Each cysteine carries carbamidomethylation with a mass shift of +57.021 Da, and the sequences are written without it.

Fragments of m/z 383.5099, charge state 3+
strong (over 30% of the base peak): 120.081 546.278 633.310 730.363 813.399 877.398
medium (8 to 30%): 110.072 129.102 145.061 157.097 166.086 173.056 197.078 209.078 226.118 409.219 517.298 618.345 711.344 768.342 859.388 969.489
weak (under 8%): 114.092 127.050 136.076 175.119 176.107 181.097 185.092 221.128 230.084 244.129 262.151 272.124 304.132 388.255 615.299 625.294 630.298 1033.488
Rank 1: N[Deamidated]GVM[Oxidation]PSHFSR, 95%
Modifications: deamidation on N1 and oxidation on M4; Intensity explained: 76%; Backbone bonds with an ion: 9 of 9; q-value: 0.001; Organism: Homo sapiens; Neutral mass: 1147.508 Da; Stretches of unproven order: none
Peaks accounted for: imm. H (110.072), imm. F (120.081), int GV-CO (129.102), a2 (145.061), int GV (157.097), b2 (173.056), y1 (175.119), int PS (185.092), a3 (244.129), y2 (262.151), b3 (272.124), int GVM[Oxidation] (304.132), y3 (409.219), y4 (546.278), y5-H2O (615.299), y5 (633.310), y6 (730.363), y7-CH4SO (813.399), y7-H2O (859.388), y7 (877.398), y9-CH4SO (969.489), y9 (1033.488)

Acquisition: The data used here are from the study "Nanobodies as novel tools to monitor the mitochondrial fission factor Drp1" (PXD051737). The sample originates from Homo sapiens. Digestion: trypsin. Analysis was carried out on Q Exactive HF. Fragment peaks have been charge-reduced to 1+ wherever their charge could be determined.